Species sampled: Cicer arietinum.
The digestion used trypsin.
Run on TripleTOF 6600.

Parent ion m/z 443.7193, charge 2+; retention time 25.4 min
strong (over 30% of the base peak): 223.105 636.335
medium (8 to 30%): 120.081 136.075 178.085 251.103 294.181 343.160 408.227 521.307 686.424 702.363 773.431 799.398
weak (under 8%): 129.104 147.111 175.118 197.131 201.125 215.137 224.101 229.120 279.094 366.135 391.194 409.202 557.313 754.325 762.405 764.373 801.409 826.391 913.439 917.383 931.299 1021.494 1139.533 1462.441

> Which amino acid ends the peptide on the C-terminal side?
Lysine, K.

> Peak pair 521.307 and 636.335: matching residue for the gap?
Difference 115.028, in line with aspartate (D) (residue mass 115.027).

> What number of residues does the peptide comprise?
7 residues.

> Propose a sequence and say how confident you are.
SYDLNFK
Certainty: 99%

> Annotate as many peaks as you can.
120.081,imm(F)
136.075,imm(Y)
147.111,y1
223.105,a2
251.103,b2
294.181,y2
343.160,int(DLN)
366.135,b3
391.194,y3-NH3
408.227,y3
521.307,y4
636.335,y5
799.398,y6

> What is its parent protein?
phosphopyruvate hydratase (LOC101497047, A0A3Q7XWI9), residues 262 to 268.

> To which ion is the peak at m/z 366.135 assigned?
At m/z 366.135 the ion is b3, which denotes the first 3 residues (SYD), charge 1+.

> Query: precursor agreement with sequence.
Calculated m/z: 443.7189; error: +0.9 ppm.